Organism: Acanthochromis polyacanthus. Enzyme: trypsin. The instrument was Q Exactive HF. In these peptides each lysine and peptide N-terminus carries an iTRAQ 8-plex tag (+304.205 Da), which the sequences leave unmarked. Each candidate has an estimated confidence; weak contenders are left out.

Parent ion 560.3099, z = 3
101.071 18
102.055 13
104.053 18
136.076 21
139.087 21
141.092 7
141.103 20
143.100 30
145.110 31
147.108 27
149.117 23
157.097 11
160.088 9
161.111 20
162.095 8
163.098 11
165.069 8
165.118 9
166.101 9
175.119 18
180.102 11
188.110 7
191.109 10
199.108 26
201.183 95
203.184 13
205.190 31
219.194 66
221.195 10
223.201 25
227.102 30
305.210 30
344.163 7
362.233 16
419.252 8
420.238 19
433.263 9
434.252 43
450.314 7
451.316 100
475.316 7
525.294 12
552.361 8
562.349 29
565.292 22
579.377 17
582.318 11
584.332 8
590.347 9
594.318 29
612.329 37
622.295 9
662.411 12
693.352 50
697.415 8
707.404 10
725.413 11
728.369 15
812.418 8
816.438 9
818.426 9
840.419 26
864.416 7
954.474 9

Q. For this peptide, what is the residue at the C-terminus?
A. Lysine (K)

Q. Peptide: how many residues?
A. 8 residues in total.

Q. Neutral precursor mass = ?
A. Computed: 1677.908 Da. Method: (m/z − 1.00728) × 3.

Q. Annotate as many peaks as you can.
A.
y1 +K 451.316
y2 +Q 579.377
b1 +E 434.252
b2 +M 565.292
b3 +Q 693.352
b4 +F 840.419
y2-NH3 562.349
y3-CH4SO 662.411
immonium Q 101.071
immonium E 102.055
immonium M 104.053
whole tag 305.210

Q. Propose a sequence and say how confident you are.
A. EMQFLM[Oxidation]QK
Reliability: 99%

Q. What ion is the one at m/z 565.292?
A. m/z 565.292 is b2: the first 2 residues (EM), charge 1+.